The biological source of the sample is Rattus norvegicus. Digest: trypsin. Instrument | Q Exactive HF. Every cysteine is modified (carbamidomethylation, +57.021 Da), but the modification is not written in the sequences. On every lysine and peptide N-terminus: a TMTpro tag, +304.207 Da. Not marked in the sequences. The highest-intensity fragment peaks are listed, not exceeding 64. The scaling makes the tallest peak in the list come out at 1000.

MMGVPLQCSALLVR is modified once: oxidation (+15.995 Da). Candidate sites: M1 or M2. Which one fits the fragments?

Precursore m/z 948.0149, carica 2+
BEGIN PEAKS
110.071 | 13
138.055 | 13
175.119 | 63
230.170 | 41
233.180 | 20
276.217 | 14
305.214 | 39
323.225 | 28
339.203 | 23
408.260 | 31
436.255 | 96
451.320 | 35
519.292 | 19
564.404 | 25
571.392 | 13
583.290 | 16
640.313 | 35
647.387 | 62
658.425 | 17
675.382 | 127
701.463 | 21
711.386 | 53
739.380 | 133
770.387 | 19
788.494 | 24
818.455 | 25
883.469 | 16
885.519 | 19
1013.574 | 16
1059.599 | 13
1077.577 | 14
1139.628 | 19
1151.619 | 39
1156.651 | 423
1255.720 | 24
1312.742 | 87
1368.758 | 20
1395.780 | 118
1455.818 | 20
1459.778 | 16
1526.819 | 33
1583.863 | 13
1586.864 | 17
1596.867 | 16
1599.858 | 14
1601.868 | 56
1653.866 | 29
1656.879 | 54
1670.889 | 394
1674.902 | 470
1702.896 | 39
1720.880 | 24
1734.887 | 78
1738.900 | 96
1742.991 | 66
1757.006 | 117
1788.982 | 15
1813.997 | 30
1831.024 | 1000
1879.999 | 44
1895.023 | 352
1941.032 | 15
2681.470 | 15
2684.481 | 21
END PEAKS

MM(ox)GVPLQCSALLVR, with M2 as the site. Ion evidence (b(1) at 436.255 and y(13) at 1459.778) fits M2, not M1.

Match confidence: firm, 99%
Peak identities: 175.119 -> y(1), 305.214 -> intact tag, 339.203 -> internal-PLQ, 408.260 -> a(1), 436.255 -> b(1), 519.292 -> b(2)-CH4SO, 571.392 -> y(5), 583.290 -> b(2), 640.313 -> b(3), 658.425 -> y(6), 675.382 -> b(4)-CH4SO, 711.386 -> a(4), 739.380 -> b(4), 818.455 -> y(7), 885.519 -> b(6)-CH4SO, 1013.574 -> b(7)-CH4SO, 1059.599 -> y(9), 1077.577 -> b(7), 1139.628 -> y(10)-NH3, 1156.651 -> y(10), 1255.720 -> y(11), 1312.742 -> y(12), 1395.780 -> y(13)-CH4SO, 1459.778 -> y(13), 1702.896 -> b(13)-H2O, 1895.023 -> precursor